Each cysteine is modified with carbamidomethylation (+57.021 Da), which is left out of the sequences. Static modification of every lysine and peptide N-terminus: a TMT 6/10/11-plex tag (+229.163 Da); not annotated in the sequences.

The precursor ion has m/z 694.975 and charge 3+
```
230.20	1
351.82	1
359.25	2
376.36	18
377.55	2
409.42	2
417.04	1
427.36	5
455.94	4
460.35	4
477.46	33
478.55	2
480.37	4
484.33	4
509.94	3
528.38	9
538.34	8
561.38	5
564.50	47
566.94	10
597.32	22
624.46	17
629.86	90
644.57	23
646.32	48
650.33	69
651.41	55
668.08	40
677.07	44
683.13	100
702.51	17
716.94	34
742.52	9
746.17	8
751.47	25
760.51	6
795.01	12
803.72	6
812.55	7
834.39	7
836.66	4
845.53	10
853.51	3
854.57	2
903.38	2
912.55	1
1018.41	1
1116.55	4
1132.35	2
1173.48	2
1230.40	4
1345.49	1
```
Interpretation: ETTGSES[+79.9663]DGGDSSSTK
Estimated probability: 60%
Also possible: ETTGS[+79.9663]ESDGGDSSSTK [35%]
Too few site-determining ions to place the modification firmly.
Precursor neutral mass: 2081.903 Da
Peak identities (top candidate): y(1) 376.36 | y(2) 477.46 | y(3) 564.50 | y(6) 853.51 | y(6)++ 427.36 | y(7)++ 455.94 | y(8)++ 484.33 | y(14)++ 812.55 | b(1) 359.25 | b(3) 561.38 | b(6) 834.39 | b(8) 1116.55 | b(9) 1173.48 | b(10) 1230.40 | b(11) 1345.49 | b(12)++ 716.94 | b(13)++ 760.51 | b(8)-H3PO4 1018.41 | b(8)-H3PO4++ 509.94 | b(9)-H3PO4++ 538.34 | b(10)-H3PO4++ 566.94 | b(11)-H3PO4++ 624.46 | b(12)-H3PO4++ 668.08 | b(13)-H2O++ 751.47 | b(14)-H2O++ 795.01 | b(15)-H2O++ 845.53 | y(1) iso1 377.55 | y(2) iso1 478.55

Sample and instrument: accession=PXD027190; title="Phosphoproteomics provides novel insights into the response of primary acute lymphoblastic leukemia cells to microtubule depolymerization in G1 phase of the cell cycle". Sample from Homo sapiens. Conditions of this sample: strain: ALL-5 primary acute lymphoblastic leukemia cells; material: cells (G1 phase, elutriated); health: acute lymphoblastic leukemia; medium: Iscove's Modified Dulbecco's Medium with supplements; extract: phosphopeptide enriched (TiO2 and Fe-NTA). The enzyme used for digestion was trypsin. Analysis was carried out on Orbitrap Fusion Lumos. Expect fragment mass errors of up to 0.5 m/z.